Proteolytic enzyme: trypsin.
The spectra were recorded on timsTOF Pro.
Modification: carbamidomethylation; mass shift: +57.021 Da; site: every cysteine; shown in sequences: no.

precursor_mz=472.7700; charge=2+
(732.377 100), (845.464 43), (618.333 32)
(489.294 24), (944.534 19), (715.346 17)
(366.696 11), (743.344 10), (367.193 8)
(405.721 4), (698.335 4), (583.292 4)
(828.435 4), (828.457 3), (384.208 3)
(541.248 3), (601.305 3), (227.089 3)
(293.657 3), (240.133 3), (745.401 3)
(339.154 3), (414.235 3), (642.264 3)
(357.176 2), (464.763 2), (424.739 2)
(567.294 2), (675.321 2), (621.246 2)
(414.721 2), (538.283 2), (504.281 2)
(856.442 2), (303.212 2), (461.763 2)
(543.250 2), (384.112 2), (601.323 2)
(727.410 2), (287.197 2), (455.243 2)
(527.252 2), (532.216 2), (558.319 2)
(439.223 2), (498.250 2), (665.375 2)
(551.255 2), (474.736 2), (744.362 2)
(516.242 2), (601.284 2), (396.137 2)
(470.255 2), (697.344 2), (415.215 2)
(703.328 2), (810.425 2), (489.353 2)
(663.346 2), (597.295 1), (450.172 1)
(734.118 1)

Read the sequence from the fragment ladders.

Precursor neutral mass is 943.525 Da (m/z 472.7700, charge state 2+).

y ions in order from the C-terminus, measured from water plus a proton (19.018):
y2 303.212: +284.194 = perhaps K + R (order unknown)
y3 489.294: +186.082 = W
y4 618.333: +129.039 = E
y5 732.377: +114.044 = N
y6 845.464: +113.087 = L/I
Whole peptide (MH+) minus the last y ion: 99.07 = V

These steps get as far as VLNEW[284.194], leaving the gaps open. Leu and Ile weigh the same, so both are written L.

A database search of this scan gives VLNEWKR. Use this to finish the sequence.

- KR: calculated 284.196, observed 284.194
Whole peptide: calculated 943.524 Da, measured 943.525.

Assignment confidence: 99%
Peak annotations: 303.212 (y2) | 489.294 (y3) | 618.333 (y4) | 732.377 (y5) | 366.696 (y5++) | 845.464 (y6) | 601.305 (y4-NH3) | 715.346 (y5-NH3) | 828.435 (y6-NH3) | 414.235 (y6-H2O++) | 414.721 (y6-NH3++) | 439.223 (b4-NH3) | 944.534 (precursor) | 357.176 (int. LNE)